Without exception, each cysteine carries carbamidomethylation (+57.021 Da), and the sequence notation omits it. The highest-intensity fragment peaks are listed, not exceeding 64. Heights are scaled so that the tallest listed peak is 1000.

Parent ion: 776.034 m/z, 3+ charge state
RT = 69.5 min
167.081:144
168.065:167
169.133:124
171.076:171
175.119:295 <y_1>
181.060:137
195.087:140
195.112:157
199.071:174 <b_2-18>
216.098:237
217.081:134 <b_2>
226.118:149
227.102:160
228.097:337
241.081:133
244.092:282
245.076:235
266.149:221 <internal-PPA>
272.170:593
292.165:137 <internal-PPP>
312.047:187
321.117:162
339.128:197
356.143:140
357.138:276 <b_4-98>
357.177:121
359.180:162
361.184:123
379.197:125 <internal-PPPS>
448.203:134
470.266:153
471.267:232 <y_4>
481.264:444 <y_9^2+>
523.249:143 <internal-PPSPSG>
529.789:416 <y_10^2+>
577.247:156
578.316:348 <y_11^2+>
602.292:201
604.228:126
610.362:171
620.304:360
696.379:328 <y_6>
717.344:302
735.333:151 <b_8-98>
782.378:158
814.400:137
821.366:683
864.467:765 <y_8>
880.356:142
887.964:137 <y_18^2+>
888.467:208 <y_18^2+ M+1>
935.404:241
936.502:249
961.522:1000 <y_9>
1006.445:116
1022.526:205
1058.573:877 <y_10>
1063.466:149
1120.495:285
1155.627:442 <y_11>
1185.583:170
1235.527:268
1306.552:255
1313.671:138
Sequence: (ac)-SSGT(ph)PPPSPSGPPPPPAPQPQAR
Certainty: likely, 65%
Competing matches: (ac)-S(ph)SGTPPPSPSGPPPPPAPQPQAR - unlikely, 15%; (ac)-SS(ph)GTPPPSPSGPPPPPAPQPQAR - unlikely, 10%; (ac)-SSGTPPPS(ph)PSGPPPPPAPQPQAR - unlikely, 5%
Source protein: Wolframin ER transmembrane glycoprotein (Wfs1, E9PT53) | Location: 55-77 | Protein's organism: Rattus norvegicus | Measured neutral mass: 2325.080 Da

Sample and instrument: Species listed for the study: Macaca mulatta and Rattus norvegicus. Proteins were proteolysed with trypsin. Acquired on Q Exactive.